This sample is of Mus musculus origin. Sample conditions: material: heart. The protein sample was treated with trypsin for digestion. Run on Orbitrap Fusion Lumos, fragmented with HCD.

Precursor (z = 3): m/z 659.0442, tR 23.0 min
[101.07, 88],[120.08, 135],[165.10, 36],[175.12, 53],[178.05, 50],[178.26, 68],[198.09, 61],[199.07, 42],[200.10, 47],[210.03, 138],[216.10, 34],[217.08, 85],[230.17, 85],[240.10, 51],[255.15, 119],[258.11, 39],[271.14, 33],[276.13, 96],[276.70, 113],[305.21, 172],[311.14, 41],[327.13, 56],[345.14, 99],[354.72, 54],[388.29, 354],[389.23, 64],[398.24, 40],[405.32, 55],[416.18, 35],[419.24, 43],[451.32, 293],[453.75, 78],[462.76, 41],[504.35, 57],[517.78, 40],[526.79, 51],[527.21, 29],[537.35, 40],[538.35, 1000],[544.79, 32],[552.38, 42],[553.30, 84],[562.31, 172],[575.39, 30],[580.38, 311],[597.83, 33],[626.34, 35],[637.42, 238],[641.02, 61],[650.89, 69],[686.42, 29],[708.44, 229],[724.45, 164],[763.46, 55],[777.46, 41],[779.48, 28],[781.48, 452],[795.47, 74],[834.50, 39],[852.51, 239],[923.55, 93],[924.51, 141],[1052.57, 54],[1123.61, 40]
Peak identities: y1 = 451.32, y2 = 538.35, y3 = 637.42, y4 = 724.45, y5 = 781.48, y6 = 852.51, y7 = 923.55, b2 = 580.38, b3 = 708.44, b3²⁺ = 354.72, b4 = 795.47, b4²⁺ = 398.24, b5 = 924.51, b5²⁺ = 462.76, b6 = 1052.57, b6²⁺ = 526.79, b7 = 1123.61, b7²⁺ = 562.31, b8²⁺ = 597.83, b9²⁺ = 626.34, y5-H2O = 763.46, y6-H2O = 834.50, b4-H2O = 777.46, b4-H2O²⁺ = 389.23, b5-H2O²⁺ = 453.75, b6-H2O²⁺ = 517.78, b7-H2O²⁺ = 553.30, a1 = 405.32, a2 = 552.38, internal QS-H2O = 198.09, internal SE-H2O = 199.07, internal QA = 200.10, internal QS = 216.10, internal SE = 217.08, internal EQ-H2O = 240.10, internal EQ = 258.11, internal QAA = 271.14, internal FQ = 276.13, internal QSE-H2O = 327.13, internal QSE = 345.14, internal SEQA = 416.18, imm. Q = 101.07, imm. F = 120.08, intact tag = 305.21
Sequences that fit:
1) K[TMTpro]FQSEQAAGSVSK[TMTpro] (95%)
PTMs: a TMTpro tag on K1 and a TMTpro tag on K13
Calculated mass: 1974.1031 Da
Bond coverage: 11 of 12
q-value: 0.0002
Source protein: Mitochondrial fission 1 protein (Fis1, Q9CQ92)
Organism: Mus musculus
Residues whose order the peaks leave open: K1-F2